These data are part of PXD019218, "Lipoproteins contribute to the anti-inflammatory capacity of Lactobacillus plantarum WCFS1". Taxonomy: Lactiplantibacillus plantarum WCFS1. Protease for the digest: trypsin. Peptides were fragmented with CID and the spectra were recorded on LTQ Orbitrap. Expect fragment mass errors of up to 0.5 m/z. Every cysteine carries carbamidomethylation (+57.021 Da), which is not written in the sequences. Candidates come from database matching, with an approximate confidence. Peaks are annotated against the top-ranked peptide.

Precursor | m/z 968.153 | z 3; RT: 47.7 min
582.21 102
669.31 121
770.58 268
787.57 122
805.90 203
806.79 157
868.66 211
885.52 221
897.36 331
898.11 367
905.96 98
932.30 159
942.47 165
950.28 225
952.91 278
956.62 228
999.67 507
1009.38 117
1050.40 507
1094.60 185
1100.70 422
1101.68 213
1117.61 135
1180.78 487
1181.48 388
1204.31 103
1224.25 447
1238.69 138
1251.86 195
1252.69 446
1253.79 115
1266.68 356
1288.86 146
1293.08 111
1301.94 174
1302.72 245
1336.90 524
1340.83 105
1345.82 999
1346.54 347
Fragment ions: 582.21 (y6), 669.31 (y7 +S), 952.91 (y21++), 1009.38 (y22++ +I), 1094.60 (y24++ +VA), 1301.94 (y29++), 885.52 (b10), 1340.83 (b15), 1117.61 (b25++), 1251.86 (y28++ or b14-H2O)
Best hit: SVITGASVVAISALALAGCGSSSSSSSSSSSK
Confidence in the match: 90%
Explained intensity: 15%
Backbone bonds with an ion: 7 of 31
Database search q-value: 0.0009
Protein's organism: Lactiplantibacillus plantarum
Residues whose order the peaks leave open: S1-I3, T4-V8, V9-A10, S12-A15, L16-S25, S27-K32